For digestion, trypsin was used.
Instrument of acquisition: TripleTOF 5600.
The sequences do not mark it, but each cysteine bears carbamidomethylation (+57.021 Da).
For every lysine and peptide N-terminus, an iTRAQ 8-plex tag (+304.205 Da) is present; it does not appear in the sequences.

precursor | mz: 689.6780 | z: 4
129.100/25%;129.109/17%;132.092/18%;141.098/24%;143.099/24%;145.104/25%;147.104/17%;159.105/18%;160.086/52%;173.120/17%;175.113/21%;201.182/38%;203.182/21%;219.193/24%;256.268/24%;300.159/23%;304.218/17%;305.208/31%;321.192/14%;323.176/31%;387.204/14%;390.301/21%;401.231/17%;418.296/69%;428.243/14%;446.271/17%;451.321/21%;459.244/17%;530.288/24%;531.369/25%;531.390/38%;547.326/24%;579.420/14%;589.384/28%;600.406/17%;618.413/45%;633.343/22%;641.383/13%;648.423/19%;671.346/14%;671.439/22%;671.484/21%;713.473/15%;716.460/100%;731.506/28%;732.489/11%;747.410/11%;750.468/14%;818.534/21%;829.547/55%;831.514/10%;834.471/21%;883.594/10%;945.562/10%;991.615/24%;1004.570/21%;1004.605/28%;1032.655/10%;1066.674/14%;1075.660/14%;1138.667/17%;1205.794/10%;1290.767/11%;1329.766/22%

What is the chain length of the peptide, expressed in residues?
It contains 17 residues.

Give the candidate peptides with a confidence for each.
#1 ILSISADIETIGEILKK	99%

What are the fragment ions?
300.159	int(ADI)
390.301	a(1)
418.296	b(1)
451.321	y(1)
531.390	b(2)
600.406	b(3)-H2O
618.413	b(3)
648.423	y(6)^2
713.473	b(4)-H2O
731.506	b(4)
818.534	b(5)
1004.605	b(7)
1329.766	b(10)-H2O